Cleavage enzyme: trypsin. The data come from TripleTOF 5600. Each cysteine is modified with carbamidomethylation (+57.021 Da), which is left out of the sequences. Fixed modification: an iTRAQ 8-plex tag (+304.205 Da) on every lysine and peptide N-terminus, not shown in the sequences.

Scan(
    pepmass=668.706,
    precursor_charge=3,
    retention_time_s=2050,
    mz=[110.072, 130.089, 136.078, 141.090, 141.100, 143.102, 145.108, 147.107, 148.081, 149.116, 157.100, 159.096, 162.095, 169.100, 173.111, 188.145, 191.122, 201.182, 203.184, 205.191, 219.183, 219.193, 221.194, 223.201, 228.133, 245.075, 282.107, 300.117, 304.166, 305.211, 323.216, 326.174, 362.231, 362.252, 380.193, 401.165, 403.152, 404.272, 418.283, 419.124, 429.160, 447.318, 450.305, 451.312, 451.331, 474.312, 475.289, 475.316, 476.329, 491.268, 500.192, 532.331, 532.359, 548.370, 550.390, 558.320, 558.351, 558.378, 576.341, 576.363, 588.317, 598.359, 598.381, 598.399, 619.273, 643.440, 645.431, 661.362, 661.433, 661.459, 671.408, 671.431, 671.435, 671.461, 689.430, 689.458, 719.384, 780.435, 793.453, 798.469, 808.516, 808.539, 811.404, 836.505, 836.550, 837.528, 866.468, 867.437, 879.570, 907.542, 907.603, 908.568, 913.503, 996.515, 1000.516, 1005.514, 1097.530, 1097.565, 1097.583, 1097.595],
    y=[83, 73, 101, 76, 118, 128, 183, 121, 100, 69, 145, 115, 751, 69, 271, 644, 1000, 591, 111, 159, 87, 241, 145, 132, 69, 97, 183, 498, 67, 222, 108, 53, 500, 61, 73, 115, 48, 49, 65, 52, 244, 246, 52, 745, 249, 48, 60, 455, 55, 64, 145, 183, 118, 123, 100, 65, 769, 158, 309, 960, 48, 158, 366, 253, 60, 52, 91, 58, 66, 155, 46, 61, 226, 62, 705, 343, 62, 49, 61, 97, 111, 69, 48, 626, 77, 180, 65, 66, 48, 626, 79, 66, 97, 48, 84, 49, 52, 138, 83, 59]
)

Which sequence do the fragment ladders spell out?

The neutral mass of the precursor (m/z 668.706, 3+) is 2003.096 Da.

y series, C-terminal residue first, counted from water plus a proton (19.018):
y1 451.312: +432.294 = K(+304.21)
y2 598.381: +147.069 = F
y4 798.469: +200.088 = maybe A + E; order not shown
y5 913.503: +115.034 = D
y6 1000.516: +87.013 = S
y7 1097.583: +97.067 = P
Last y ion to MH+: 906.52 = a gap, not read here

Series: b; read from: N-terminus; start: a proton (1.007):
b1 362.231: +361.224 = G with the terminal +304.21
b2 475.316: +113.085 = L/I
b3 576.363: +101.047 = T
b4 689.458: +113.095 = L/I

Between the cleavages of b 689.458 and y 1097.583, by the precursor mass: 218.07 = maybe A + M(+15.99), or M + S; order not shown

Reading, N- to C-terminus: GLTL[218.07 Da]PSD[200.088 Da]FK (unresolved stretches are given as masses). Each L may be isoleucine.

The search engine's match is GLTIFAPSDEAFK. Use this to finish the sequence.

The gap of 218.07 is FA, calculated 218.106.
The gap of 200.088 is EA, calculated 200.080.
Calculated mass 2003.119 Da; observed 2003.096 Da.

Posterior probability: 99%
Annotated peaks:
282.107  int(PSD-H2O)
300.117  int(PSD)
305.211  cleaved tag
362.231  b1
429.160  int(PSDE)
447.318  a2
451.312  y1
475.289  int(LTIF)
475.316  b2
500.192  int(PSDEA)
548.370  a3
558.351  b3-H2O
576.363  b3
598.381  y2
671.435  b4-H2O
689.458  b4
798.469  y4
808.516  a5
836.505  b5
907.542  b6
913.503  y5
1000.516  y6
1097.583  y7